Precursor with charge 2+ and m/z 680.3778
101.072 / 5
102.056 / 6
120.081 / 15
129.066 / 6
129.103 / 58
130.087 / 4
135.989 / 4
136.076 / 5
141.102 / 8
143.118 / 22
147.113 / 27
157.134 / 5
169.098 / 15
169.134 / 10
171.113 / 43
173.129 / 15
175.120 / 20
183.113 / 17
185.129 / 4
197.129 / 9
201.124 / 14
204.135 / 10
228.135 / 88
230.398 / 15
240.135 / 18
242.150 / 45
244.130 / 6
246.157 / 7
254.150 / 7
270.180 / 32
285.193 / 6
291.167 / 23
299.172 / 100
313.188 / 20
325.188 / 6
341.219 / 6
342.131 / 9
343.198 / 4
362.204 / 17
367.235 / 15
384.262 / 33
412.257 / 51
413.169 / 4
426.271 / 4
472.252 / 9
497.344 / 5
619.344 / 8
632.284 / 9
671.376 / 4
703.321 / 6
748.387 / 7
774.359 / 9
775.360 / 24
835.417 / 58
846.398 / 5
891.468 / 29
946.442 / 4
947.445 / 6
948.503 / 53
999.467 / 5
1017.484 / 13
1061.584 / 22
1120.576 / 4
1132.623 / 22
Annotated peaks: 147.113 y1 +K | 204.135 y2 +G | 291.167 y3 +S | 362.204 y4 +A | 619.344 y6 +KE | 748.387 y7 +E | 835.417 y8 +S | 948.503 y9 +L | 1061.584 y10 +L | 1132.623 y11 +A | 129.066 b2 +GA | 228.135 b3 +V | 299.172 b4 +A | 412.257 b5 +L | 129.103 y1-H2O | 130.087 y1-NH3 | 101.072 a2 | 384.262 a5 | 671.376 parent-H2O(2+) | 143.118 internal AV-CO | 157.134 internal AL-CO | 171.113 internal AV | 173.129 internal LS-CO | 183.113 internal LS-H2O | 185.129 internal AL | 201.124 internal LS | 242.150 internal AVA | 102.056 E immonium
Match: GAVALLSEKEASGK
Match confidence: very high, 99%
Mods: none
Formula: C58H102N16O21
Precursor mass error: +0.4 ppm
Share of listed intensity explained: 67%
Bonds covered: 11 of 13
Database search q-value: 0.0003
Protein's organism: Mus musculus
Observed mass: 1358.741 Da
Order not shown by the fragments: G1-A2, K9-E10

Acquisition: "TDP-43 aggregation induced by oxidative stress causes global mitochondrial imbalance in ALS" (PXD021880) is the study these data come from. Source organism: Mus musculus. Proteolysis was carried out with trypsin. The peptides were measured on Q Exactive HF. These are deconvoluted peaks, so an ion of higher charge, the precursor included, can appear at its 1+ m/z.